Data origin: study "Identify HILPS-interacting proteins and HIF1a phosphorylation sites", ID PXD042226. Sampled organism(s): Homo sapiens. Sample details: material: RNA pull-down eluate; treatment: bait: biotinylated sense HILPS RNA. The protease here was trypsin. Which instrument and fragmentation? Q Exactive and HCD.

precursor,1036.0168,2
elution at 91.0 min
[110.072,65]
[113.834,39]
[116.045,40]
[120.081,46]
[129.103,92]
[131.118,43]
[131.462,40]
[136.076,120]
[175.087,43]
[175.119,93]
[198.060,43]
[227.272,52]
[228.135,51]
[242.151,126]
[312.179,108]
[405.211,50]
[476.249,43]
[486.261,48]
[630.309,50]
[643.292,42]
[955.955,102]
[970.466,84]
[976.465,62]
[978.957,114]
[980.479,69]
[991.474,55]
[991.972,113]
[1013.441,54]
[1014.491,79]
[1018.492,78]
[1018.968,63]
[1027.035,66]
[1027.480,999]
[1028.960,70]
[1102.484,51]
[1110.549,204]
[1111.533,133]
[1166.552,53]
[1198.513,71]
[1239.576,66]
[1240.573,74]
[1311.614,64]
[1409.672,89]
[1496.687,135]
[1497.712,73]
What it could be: {"LQYAVSGLEPLAWSEDHR": 0.99}
Mods: none
Precursor mass error: +1.0 ppm
Bond coverage: 10 of 17
Source protein: General transcription factor 3C polypeptide 4 (GTF3C4, Q9UKN8)
Position in protein: 60-77
Protein's organism: Homo sapiens
Precursor neutral mass: 2070.019 Da
Residues whose order the peaks leave open: L1-Q2, G7-L8, P10-W13, S14-D16
Marked peaks:
110.072: H immonium
136.076: Y immonium
175.119: y1
242.151: b2
312.179: y2
405.211: b3
476.249: b4
643.292: y5
970.466: y17-H2O 2+
1110.549: y9
1239.576: y10
1240.573: y10 iso1
1409.672: y12
1496.687: y13